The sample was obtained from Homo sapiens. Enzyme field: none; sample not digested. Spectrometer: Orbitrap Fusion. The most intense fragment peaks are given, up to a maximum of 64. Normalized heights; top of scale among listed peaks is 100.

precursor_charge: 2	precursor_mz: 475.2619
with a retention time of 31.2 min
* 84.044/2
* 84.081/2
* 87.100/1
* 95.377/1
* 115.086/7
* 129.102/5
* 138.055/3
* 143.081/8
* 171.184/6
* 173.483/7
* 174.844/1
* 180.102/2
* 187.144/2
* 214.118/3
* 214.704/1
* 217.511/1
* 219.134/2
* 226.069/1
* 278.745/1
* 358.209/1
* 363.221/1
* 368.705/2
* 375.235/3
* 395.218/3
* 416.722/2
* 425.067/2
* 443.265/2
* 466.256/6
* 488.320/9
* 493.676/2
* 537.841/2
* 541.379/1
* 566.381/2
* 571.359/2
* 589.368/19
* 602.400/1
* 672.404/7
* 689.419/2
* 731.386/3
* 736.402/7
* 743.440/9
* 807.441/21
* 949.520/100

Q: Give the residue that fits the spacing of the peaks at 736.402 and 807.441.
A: Gap 71.039: alanine (A), residue mass 71.037.

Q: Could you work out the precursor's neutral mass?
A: 948.509 Da, which is the difference m/z − 1.00728 multiplied by 2.

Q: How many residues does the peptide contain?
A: The peptide is 9 residues long.

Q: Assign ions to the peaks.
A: y2 at 219.134; y3 at 375.235; y4 at 488.320; y5 at 589.368; y6 at 736.402; y6^2 at 368.705; y7 at 807.441; b2 at 143.081; b3 at 214.118; b7 at 731.386; b8^2 at 416.722; y3-NH3 at 358.209; y5-H2O at 571.359; y6-CH4SO at 672.404; y7-CH4SO at 743.440; y7-H2O^2 at 395.218; a2 at 115.086; prec-H2O^2 at 466.256

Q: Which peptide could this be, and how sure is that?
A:
- AAAM[Oxidation]TLRTV (0.99)

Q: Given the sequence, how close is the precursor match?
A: Taking 475.2604 as the calculated m/z, the error equals +3.2 ppm.

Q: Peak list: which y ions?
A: y2, y3, y4, y5, y6 and y7.